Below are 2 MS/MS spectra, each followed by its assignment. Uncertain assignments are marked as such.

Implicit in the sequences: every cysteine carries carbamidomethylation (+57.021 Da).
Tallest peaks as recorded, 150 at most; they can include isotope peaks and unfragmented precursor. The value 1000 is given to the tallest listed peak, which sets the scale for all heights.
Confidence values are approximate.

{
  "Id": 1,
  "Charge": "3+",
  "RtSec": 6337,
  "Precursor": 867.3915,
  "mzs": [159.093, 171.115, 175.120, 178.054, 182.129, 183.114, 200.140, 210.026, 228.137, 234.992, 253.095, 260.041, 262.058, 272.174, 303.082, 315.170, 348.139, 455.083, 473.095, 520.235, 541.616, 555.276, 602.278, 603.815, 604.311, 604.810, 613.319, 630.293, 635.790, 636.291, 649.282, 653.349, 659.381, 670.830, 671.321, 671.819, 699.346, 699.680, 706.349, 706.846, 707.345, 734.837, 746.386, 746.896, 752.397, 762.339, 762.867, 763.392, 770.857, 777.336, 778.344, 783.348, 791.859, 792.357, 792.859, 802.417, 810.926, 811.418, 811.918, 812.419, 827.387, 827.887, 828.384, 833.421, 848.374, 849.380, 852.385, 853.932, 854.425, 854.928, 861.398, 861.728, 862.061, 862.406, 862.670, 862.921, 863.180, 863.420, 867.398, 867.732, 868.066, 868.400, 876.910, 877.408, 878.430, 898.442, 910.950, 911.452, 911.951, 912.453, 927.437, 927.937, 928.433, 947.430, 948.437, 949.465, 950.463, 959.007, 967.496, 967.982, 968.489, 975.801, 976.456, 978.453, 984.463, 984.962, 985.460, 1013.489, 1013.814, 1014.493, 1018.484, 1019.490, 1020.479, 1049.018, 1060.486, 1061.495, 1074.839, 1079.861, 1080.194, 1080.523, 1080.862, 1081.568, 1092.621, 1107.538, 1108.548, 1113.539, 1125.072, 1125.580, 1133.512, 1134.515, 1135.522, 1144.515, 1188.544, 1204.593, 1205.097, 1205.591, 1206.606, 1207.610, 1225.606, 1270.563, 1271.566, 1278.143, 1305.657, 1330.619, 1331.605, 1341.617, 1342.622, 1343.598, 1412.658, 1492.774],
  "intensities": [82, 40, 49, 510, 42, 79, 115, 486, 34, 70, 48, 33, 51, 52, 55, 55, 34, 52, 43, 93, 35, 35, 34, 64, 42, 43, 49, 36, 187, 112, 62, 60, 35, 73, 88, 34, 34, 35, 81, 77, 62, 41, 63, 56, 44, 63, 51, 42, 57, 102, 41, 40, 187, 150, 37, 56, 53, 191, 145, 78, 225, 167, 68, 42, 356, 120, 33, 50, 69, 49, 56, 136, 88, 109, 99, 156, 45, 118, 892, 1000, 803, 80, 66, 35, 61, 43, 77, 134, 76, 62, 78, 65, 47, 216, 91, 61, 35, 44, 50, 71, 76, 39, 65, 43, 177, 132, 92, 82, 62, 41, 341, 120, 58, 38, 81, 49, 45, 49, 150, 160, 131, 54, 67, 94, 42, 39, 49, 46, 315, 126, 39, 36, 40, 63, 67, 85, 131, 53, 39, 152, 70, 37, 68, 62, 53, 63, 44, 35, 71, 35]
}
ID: CFEK[+68.0262]NEAIQAAHDAVAQEGQCR
ID confidence: about even
Precursor neutral mass: 2599.153 Da
Assigned peaks: 867.73 -> precursor^3 M+1, 867.40 -> precursor^3, 868.07 -> precursor^3 M+2, 848.37 -> y7, 1018.48 -> y9, 1133.51 -> y10, 827.39 -> y15^2, 791.86 -> b13^2, 635.79 -> y11^2, 984.46 -> y18^2, 827.89 -> y15^2 M+1, 862.92 -> y16^2, 1270.56 -> y11, 792.36 -> b13^2 M+1, 861.73 -> precursor-NH3^3, 984.96 -> y18^2 M+1, 1134.52 -> y10 M+1, 849.38 -> y7 M+1, 1019.49 -> y9 M+1, 863.42 -> y16^2 M+1, 636.29 -> y11^2 M+1, 777.34 -> y6, 520.24 -> y4, 985.46 -> y18^2 M+2, 862.06 -> precursor-NH3^3 M+1, 1060.49 -> b8, 868.40 -> precursor^3 M+3, 927.44 -> y17^2, 1412.66 -> y13, 1271.57 -> y11 M+1, 828.38 -> y15^2 M+2, 876.91 -> b15^2, 976.46 -> b17^2, 927.94 -> y17^2 M+1, 1341.62 -> y12, 762.34 -> y14-NH3^2, 1330.62 -> b11, 649.28 -> y5, 770.86 -> y14^2, 861.40 -> precursor-H2O^3, 1061.50 -> b8 M+1, 175.12 -> y1, 253.10 -> int(HD), 928.43 -> y17^2 M+2, 1342.62 -> y12 M+1, 778.34 -> y6 M+1, 783.35 -> b13-NH3^2, 1188.54 -> b9, 171.12 -> int(AV), 1135.52 -> y10 M+2, 792.86 -> b13^2 M+2, 630.29 -> b10^2, 877.41 -> b15^2 M+1

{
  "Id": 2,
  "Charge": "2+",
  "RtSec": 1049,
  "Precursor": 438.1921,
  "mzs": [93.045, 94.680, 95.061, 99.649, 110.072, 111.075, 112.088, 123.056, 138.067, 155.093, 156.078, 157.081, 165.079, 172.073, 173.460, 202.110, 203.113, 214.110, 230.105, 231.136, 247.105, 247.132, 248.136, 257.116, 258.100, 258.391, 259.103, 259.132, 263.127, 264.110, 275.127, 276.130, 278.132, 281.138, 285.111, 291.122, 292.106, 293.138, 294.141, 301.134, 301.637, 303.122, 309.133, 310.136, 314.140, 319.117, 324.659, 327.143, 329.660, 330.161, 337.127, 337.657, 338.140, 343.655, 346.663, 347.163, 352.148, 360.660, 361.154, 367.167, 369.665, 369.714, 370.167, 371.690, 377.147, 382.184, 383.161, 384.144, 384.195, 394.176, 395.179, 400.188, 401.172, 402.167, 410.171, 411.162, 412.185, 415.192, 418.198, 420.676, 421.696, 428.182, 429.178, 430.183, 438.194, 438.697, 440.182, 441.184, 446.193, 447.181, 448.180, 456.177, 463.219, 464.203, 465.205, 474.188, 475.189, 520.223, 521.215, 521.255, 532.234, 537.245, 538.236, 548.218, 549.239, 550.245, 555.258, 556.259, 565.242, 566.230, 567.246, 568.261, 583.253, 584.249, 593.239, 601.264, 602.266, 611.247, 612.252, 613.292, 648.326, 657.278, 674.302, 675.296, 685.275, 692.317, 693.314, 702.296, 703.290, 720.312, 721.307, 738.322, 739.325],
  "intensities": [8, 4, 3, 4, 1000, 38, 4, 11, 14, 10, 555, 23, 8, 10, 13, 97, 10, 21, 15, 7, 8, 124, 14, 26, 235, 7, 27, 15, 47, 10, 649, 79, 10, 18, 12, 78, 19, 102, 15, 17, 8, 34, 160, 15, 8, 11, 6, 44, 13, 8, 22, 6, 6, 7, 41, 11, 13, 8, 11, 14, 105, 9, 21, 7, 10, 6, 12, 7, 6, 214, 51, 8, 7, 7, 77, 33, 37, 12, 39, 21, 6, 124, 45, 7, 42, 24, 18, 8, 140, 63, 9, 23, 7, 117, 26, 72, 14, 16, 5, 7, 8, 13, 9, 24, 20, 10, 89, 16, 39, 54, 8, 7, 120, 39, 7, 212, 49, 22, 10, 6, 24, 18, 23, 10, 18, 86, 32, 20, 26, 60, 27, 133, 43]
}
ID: unknown
Precursor neutral mass: 874.370 Da

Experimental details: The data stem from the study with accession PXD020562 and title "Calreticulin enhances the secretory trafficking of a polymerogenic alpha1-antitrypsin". Sampled organism(s): Homo sapiens. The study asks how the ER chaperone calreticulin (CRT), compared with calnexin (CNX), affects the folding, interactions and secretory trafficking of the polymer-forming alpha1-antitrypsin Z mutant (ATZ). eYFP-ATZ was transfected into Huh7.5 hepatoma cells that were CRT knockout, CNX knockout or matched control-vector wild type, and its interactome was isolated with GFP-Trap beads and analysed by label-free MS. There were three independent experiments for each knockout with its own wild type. Sample conditions: strain: Huh7.5; material: hepatoma cells; treatment: transfected with eYFP-ATZ; extract: GFP-Trap pull-down of eYFP-ATZ. Digest: trypsin. The method of fragmentation was HCD.